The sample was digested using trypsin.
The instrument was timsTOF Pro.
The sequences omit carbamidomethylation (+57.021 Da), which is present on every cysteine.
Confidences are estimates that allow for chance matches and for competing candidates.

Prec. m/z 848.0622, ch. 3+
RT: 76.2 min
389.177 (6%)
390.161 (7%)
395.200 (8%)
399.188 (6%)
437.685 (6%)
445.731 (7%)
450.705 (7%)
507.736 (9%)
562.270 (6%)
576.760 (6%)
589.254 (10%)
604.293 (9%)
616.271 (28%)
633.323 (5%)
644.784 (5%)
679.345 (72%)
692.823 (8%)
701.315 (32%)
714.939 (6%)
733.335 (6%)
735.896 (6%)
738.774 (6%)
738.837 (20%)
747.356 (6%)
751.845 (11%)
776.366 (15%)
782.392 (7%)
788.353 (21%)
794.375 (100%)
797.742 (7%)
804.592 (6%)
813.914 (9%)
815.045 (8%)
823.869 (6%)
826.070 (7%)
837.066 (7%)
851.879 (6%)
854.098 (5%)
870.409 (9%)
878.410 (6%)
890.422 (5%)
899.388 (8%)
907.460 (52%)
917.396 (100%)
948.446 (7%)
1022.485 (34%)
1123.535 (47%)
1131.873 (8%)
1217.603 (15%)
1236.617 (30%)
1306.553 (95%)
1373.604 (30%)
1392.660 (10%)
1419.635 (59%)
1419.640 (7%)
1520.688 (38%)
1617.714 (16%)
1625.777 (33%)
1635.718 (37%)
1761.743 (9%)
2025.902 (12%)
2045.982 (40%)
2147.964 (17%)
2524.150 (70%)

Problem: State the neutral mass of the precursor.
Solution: Take the m/z, subtract 1.00728, multiply what remains by 3, and you get 2541.165 Da.

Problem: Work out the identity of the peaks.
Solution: y7-NH3^2+ 389.177, y3 395.200, internal-ATEP 399.188, y10^2+ 562.270, b10^2+ 589.254, internal-PYELT 604.293, b5 616.271, b11-H2O^2+ 644.784, y6 679.345, b12-H2O^2+ 701.315, b13-H2O^2+ 751.845, y7-H2O 776.366, b7 788.353, y7 794.375, y8-NH3 890.422, b8-H2O 899.388, y8 907.460, b8 917.396, y9 1022.485, y10 1123.535, y11 1236.617, b11 1306.553, b12 1419.640, b13 1520.688, b14-H2O 1617.714, y14 1625.777, b14 1635.718, b19 2147.964

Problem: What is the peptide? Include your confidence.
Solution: KEDGWATEPYELTDIDGNLYGR (confidence 0.99)

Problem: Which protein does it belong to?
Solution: Zgc:114181 (A0A8C1U1F1, Cyprinus carpio), residues 126 to 147; number of other genes with the same peptide: 10.